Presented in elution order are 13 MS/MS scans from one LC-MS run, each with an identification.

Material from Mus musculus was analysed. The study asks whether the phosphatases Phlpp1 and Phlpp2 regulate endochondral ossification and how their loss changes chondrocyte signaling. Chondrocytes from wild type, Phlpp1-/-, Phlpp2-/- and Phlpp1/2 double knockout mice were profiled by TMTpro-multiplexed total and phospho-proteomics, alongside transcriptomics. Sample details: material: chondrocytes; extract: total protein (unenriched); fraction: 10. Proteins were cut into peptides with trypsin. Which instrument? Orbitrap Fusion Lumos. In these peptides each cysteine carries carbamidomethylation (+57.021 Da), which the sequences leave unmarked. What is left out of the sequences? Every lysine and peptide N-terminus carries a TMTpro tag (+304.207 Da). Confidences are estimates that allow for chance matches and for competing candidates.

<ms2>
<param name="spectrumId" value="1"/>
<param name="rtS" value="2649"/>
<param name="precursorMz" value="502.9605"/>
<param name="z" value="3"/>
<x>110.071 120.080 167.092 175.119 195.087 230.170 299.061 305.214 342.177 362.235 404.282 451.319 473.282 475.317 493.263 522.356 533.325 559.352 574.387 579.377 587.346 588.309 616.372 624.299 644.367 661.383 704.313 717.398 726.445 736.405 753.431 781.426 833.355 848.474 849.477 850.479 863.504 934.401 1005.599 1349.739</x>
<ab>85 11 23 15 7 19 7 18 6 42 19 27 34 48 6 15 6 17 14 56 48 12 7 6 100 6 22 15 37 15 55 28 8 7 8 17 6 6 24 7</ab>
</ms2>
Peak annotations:
451.319 → y1
522.356 → y2
579.377 → y3
726.445 → y4
863.504 → y5
362.235 → b1
587.346 → b3
644.367 → b4
781.426 → b5
493.263 → b7 2+
559.352 → a3
616.372 → a4
753.431 → a5
167.092 → internal GH-CO
195.087 → internal GH
110.071 → imm H
120.080 → imm F
305.214 → tag ion
Best candidate: GPQGHFGAK
Confidence: near certain, 99%
Modifications: only the fixed ones | Calculated mass: 1505.8600 Da | Bond coverage: 7 of 8 | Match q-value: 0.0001 | Source protein: Collagen alpha-2(XI) chain (Col11a2, Q64739) | Species: Mus musculus

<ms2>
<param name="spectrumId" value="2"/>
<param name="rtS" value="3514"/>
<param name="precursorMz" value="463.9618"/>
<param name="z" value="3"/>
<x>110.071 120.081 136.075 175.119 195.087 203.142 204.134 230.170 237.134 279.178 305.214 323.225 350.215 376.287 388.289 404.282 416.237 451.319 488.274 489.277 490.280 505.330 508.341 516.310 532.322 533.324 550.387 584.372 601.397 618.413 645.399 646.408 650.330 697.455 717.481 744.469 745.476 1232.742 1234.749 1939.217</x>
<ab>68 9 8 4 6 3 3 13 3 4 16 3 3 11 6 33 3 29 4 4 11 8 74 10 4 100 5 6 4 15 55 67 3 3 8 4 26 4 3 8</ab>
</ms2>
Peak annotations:
451.319 → y1
508.341 → y2
645.399 → y3
744.469 → y4
404.282 → b1
533.324 → b2
646.408 → b3
745.476 → b4
376.287 → a1
505.330 → a2
618.413 → a3
717.481 → a4
195.087 → internal HG
237.134 → internal VH
110.071 → imm H
305.214 → tag ion
Best candidate: VELVHGK
Confidence: near certain, 99%
Modifications: only the fixed ones | Calculated mass: 1388.8637 Da | Bond coverage: 6 of 6 | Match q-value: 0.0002 | Source protein: Cytoskeleton-associated protein 5 (Ckap5, A2AGT5) | Species: Mus musculus

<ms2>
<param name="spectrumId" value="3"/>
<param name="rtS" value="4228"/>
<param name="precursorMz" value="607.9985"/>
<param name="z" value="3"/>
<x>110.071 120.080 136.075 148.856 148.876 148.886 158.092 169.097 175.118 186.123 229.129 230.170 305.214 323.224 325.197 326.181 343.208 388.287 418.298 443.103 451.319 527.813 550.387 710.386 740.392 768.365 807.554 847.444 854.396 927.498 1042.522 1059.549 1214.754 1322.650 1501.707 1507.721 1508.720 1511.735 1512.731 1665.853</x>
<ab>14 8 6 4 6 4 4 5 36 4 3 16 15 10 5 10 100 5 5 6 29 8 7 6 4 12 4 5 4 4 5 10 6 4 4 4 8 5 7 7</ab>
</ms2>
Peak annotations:
175.118 → y1
343.208 → y3
768.365 → y6
527.813 → b4 2+
740.392 → b7 2+
158.092 → y1-NH3
229.129 → y2-NH3
325.197 → y3-H2O
326.181 → y3-NH3
169.097 → internal PA
120.080 → imm F
136.075 → imm Y
305.214 → tag ion
Best candidate: KAMDFYDPAR
Confidence: very likely, 90%
Modifications: only the fixed ones | Calculated mass: 1820.9740 Da | Bond coverage: 3 of 9 | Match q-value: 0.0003

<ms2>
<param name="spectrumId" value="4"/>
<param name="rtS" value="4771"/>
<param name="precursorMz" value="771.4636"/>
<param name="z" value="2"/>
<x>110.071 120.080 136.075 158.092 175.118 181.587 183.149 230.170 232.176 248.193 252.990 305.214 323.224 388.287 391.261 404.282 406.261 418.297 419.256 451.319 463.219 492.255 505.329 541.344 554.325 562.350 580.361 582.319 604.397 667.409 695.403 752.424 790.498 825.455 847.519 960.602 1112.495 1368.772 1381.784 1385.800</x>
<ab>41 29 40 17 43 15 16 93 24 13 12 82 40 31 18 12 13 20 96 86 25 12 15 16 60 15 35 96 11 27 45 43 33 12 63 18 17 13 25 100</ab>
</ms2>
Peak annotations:
451.319 → y1
580.361 → y2
790.498 → y4
847.519 → y5
960.602 → y6
419.256 → b1
582.319 → b2
695.403 → b3
752.424 → b4
562.350 → y2-H2O
391.261 → a1
554.325 → a2
667.409 → a3
136.075 → imm Y
305.214 → tag ion
Best candidate: NYLGPIEK
Confidence: near certain, 99%
Modifications: only the fixed ones | Calculated mass: 1540.9110 Da | Bond coverage: 6 of 7 | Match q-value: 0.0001 | Source protein: Calcium uptake protein 2, mitochondrial (Micu2, Q8CD10) | Species: Mus musculus

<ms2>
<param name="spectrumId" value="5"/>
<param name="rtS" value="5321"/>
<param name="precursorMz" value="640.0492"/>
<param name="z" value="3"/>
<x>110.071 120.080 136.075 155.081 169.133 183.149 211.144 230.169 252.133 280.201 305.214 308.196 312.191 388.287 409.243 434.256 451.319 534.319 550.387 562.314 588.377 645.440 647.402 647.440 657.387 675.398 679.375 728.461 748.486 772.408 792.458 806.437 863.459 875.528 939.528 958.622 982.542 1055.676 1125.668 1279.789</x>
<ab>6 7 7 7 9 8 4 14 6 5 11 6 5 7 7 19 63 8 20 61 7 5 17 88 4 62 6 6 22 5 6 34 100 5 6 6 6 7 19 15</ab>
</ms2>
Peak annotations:
451.319 → y1
550.387 → y2
647.440 → y3
748.486 → y4
958.622 → y6
1055.676 → y7
434.256 → b1
562.314 → b2
675.398 → b3
806.437 → b4
863.459 → b5
657.387 → b3-H2O
534.319 → a2
647.402 → a3
155.081 → internal GP
183.149 → internal PI-CO
211.144 → internal PI
252.133 → internal GPP
308.196 → internal PPI
312.191 → internal PIT
409.243 → internal PPIT
305.214 → tag ion
Best candidate: EQIMGPPITPVK
Confidence: near certain, 99%
Modifications: only the fixed ones | Calculated mass: 1917.1255 Da | Bond coverage: 10 of 11 | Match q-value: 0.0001 | Source protein: Deoxynucleoside triphosphate triphosphohydrolase SAMHD1 (Samhd1, Q60710) | Species: Mus musculus

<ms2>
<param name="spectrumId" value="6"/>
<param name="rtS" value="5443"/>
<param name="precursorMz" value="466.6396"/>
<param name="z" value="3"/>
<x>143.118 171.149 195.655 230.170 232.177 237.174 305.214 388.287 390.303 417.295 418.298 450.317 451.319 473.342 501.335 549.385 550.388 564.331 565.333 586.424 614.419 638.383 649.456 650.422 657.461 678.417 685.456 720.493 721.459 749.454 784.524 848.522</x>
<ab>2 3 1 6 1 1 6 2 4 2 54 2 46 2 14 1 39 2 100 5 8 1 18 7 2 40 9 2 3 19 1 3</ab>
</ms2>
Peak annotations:
451.319 → y1
550.388 → y2
649.456 → y3
720.493 → y4
417.295 → y5 2+
418.298 → b1
565.333 → b2
678.417 → b3
749.454 → b4
848.522 → b5
501.335 → b2-CH4SO
614.419 → b3-CH4SO
685.456 → b4-CH4SO
784.524 → b5-CH4SO
390.303 → a1
650.422 → a3
721.459 → a4
305.214 → tag ion
Best candidate: LM(ox)LAVVK
Confidence: near certain, 99%
Modifications: oxidation on M2 | Calculated mass: 1396.8973 Da | Bond coverage: 6 of 6 | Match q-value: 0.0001

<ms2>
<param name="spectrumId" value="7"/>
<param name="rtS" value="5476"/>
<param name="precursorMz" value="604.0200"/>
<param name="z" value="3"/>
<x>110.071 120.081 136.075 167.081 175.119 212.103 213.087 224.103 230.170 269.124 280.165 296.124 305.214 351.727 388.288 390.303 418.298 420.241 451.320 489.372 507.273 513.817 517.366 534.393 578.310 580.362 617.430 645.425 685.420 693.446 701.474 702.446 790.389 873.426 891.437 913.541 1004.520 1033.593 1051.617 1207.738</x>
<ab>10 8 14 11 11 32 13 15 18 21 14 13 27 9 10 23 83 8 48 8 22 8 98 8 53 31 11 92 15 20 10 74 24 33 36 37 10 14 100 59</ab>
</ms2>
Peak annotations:
451.320 → y1
580.362 → y2
693.446 → y3
507.273 → b2
578.310 → b3
790.389 → b5
891.437 → b6
1004.520 → b7
873.426 → b6-H2O
305.214 → tag ion
Best candidate: SDAPDTLLLEK
Confidence: near certain, 99%
Modifications: only the fixed ones | Calculated mass: 1809.0381 Da | Bond coverage: 8 of 10 | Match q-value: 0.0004 | Source protein: Geranylgeranyl transferase type-2 subunit beta (Rabggtb, P53612) | Species: Mus musculus

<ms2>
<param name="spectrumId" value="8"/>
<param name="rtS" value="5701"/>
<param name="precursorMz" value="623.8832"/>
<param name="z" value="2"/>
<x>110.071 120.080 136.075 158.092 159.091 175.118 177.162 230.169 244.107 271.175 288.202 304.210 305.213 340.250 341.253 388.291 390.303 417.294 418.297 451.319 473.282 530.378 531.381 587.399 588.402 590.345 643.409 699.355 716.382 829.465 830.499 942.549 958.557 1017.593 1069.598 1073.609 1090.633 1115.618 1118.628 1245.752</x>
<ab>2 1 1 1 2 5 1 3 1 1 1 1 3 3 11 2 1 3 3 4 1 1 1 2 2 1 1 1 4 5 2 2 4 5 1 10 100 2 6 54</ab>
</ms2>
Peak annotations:
175.118 → y1
288.202 → y2
473.282 → y4
716.382 → y6
829.465 → y7
418.297 → b1
531.381 → b2
588.402 → b3
158.092 → y1-NH3
271.175 → y2-NH3
699.355 → y6-NH3
390.303 → a1
159.091 → imm W
305.213 → tag ion
Best candidate: LIGWGQIR
Confidence: very likely, 90%
Modifications: only the fixed ones | Calculated mass: 1245.7518 Da | Bond coverage: 6 of 7 | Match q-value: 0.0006

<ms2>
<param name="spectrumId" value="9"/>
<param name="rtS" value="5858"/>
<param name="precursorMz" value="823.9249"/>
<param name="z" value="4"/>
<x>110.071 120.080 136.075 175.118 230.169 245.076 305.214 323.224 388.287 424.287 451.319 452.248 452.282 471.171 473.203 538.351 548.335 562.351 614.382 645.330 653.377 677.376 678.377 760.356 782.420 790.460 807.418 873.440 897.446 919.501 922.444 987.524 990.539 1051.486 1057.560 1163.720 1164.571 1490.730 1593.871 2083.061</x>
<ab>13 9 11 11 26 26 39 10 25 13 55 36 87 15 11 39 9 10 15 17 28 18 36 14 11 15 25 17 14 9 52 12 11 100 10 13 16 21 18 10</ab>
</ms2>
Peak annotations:
451.319 → y1
538.351 → y2
653.377 → y3
782.420 → y4
897.446 → y5
452.282 → b1
678.377 → b3
807.418 → b4
922.444 → b5
1051.486 → b6
1164.571 → b7
2083.061 → b12
424.287 → a1
245.076 → internal ED
471.171 → internal PEED
548.335 → internal KD
562.351 → internal EK
677.376 → internal EKD
790.460 → internal LEKD
120.080 → imm F
305.214 → tag ion
Best candidate: FPEEDEILEKDEALEDEDSK
Confidence: near certain, 99%
Modifications: only the fixed ones | Calculated mass: 3291.6704 Da | Bond coverage: 12 of 19 | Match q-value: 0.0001 | Source protein: Eukaryotic translation initiation factor 2 subunit 2 (Eif2s2, Q99L45) | Species: Mus musculus
Probably co-isolated: M(ox)PPYDEETQAIIDAAQEAR, charge 3, m/z 823.40; its peaks: y1 175.118, y6 645.330, y7 760.356, y8 873.440, y10 1057.560

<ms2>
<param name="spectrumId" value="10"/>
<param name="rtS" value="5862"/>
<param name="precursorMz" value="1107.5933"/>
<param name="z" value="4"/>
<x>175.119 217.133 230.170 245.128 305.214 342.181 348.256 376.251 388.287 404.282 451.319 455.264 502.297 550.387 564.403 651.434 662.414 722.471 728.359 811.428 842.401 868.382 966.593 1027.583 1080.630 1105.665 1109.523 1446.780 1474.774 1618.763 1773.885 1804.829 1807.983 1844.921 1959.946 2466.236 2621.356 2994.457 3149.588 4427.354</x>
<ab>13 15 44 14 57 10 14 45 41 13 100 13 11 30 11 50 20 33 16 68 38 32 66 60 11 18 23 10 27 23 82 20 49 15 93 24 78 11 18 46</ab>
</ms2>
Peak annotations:
451.319 → y1
550.387 → y2
651.434 → y3
722.471 → y4
966.593 → y6
1080.630 → y7
1807.983 → y14
376.251 → b1
1027.583 → b7
1474.774 → b12
1773.885 → b15
1844.921 → b16
348.256 → a1
1446.780 → a12
4427.354 → precursor
217.133 → internal PF-CO
245.128 → internal PF
342.181 → internal PPF
455.264 → internal PPFL
662.414 → internal GTAK
305.214 → tag ion
Best candidate: APVSRPDATSTSPSDANGTAKPPFLSGENPFATVK
Confidence: very likely, 90%
Modifications: only the fixed ones | Calculated mass: 4426.3590 Da | Bond coverage: 12 of 34 | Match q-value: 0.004 | Source protein: BAR/IMD domain-containing adapter protein 2-like 1 (Baiap2l1, Q9DBJ3) | Species: Mus musculus

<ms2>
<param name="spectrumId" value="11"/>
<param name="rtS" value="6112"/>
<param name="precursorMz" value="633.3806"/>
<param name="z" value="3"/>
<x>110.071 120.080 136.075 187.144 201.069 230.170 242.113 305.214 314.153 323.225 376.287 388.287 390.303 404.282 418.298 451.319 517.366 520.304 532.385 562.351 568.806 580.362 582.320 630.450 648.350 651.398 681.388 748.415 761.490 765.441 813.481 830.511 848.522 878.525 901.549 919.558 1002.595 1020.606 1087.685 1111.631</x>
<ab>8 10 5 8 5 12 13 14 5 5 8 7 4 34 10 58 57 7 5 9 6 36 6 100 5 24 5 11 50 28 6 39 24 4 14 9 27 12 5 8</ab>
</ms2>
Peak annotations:
451.319 → y1
580.362 → y2
651.398 → y3
765.441 → y4
878.525 → y5
404.282 → b1
517.366 → b2
630.450 → b3
761.490 → b4
848.522 → b5
919.558 → b6
1020.606 → b7
562.351 → y2-H2O
748.415 → y4-NH3
830.511 → b5-H2O
901.549 → b6-H2O
1002.595 → b7-H2O
376.287 → a1
305.214 → tag ion
Best candidate: VILMSATLNAEK
Confidence: near certain, 99%
Modifications: only the fixed ones | Calculated mass: 1897.1204 Da | Bond coverage: 11 of 11 | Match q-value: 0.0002 | Source protein: ATP-dependent DNA/RNA helicase DHX36 (Dhx36, Q8VHK9) | Species: Mus musculus

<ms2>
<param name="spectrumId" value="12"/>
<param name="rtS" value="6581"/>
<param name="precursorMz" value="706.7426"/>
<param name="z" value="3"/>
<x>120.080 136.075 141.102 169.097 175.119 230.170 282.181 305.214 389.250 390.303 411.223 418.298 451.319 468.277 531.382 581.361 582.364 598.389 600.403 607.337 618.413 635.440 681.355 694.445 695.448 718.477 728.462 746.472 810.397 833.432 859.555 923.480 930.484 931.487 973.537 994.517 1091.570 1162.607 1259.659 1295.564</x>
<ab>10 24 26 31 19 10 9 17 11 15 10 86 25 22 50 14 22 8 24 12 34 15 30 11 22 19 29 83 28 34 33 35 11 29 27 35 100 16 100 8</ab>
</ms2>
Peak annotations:
175.119 → y1
389.250 → y3
681.355 → y5
810.397 → y6
923.480 → y7
994.517 → y8
1091.570 → y9
1162.607 → y10
1259.659 → y11
418.298 → b1
531.382 → b2
618.413 → b3
746.472 → b4
859.555 → b5
600.403 → b3-H2O
728.462 → b4-H2O
390.303 → a1
718.477 → a4
141.102 → internal PA-CO
169.097 → internal PA
282.181 → internal LPA
411.223 → internal PALE
136.075 → imm Y
305.214 → tag ion
Best candidate: IISQLPAPALEYETLR
Confidence: near certain, 99%
Modifications: only the fixed ones | Calculated mass: 2117.2057 Da | Bond coverage: 13 of 15 | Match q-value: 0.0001 | Source protein: Dystonin (Dst, Q91ZU6) | Species: Mus musculus

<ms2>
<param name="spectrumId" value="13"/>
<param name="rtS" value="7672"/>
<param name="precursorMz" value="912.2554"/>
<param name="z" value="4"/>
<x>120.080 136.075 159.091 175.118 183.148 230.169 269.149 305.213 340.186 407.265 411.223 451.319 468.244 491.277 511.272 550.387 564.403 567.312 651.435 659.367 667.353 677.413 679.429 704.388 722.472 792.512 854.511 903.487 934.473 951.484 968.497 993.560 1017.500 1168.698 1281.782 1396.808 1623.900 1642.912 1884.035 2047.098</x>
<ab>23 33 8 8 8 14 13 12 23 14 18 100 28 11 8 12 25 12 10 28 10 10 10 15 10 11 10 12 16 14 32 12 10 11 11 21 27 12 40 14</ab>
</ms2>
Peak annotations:
451.319 → y1
564.403 → y2
792.512 → y4
1168.698 → b8
1281.782 → b9
1396.808 → b10
1884.035 → b15
2047.098 → b16
1623.900 → b13-H2O
120.080 → imm F
136.075 → imm Y
305.213 → tag ion
Best candidate: RVPEATPLLDASSLEYLFAQGQYDLIK
Confidence: very likely, 90%
Modifications: only the fixed ones | Calculated mass: 3644.9951 Da | Bond coverage: 8 of 26 | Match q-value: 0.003 | Source protein: Tyrosine-protein kinase JAK1 (Jak1, P52332) | Species: Mus musculus